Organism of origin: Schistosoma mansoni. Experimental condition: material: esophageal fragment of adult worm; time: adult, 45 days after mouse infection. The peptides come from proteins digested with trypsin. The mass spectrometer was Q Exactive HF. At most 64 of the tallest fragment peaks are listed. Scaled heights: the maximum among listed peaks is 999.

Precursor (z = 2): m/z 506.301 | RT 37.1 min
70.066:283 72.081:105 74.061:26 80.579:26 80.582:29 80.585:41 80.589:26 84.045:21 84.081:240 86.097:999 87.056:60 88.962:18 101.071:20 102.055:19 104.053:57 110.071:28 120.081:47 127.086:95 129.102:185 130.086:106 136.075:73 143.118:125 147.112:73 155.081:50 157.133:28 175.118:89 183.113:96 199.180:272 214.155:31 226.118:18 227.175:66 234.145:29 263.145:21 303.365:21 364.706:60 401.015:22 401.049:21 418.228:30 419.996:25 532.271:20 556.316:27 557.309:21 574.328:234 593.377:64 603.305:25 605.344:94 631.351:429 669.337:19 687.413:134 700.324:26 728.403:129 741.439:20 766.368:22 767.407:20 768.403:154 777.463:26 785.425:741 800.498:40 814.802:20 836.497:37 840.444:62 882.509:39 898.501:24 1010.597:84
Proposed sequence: LLGPGGQTLR (99%)
Theoretical neutral mass: 1010.5873 Da | Bonds covered: 6 of 9 | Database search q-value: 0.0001
Explained peaks: 86.097 (immonium L/I), 785.425 (y8), 631.351 (y6), 70.066 (immonium P), 199.180 (a2), 574.328 (y5), 768.403 (y8-NH3), 728.403 (y7), 127.086 (internal-GP-CO), 605.344 (b7-H2O), 175.118 (y1), 227.175 (b2), 364.706 (y7++), 155.081 (internal-GP), 556.316 (y5-H2O), 74.061 (immonium T), 898.501 (y9), 84.045 (immonium Q-NH3), 767.407 (y8-H2O), 101.071 (immonium Q)